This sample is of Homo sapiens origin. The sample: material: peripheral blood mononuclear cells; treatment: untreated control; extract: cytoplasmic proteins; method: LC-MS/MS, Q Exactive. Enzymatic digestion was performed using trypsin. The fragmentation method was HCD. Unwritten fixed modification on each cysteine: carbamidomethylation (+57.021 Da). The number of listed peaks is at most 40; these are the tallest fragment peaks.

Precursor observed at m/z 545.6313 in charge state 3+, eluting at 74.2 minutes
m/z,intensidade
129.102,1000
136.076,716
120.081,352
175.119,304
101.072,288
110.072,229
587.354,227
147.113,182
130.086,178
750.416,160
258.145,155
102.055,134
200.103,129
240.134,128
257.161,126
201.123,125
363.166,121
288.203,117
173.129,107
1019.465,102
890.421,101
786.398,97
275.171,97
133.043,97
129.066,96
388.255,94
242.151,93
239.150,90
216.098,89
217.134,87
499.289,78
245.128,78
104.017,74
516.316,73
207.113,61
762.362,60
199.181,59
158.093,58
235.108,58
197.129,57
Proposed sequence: LSQKAEEVYAQLQK (almost certain, 99%)
Share of listed intensity explained: 61%
Bonds covered: 8 of 13
Annotation: 101.072 (Imm-Q), 102.055 (Imm-E), 129.102 (y1-H2O), 130.086 (y1-NH3), 136.076 (Imm-Y), 147.113 (y1), 173.129 (a2), 201.123 (b2), 257.161 (y2-H2O), 258.145 (y2-NH3), 275.171 (y2), 363.166 (internal YAQ), 388.255 (y3), 499.289 (y4-NH3), 516.316 (y4), 587.354 (y5), 750.416 (y6), 786.398 (b7)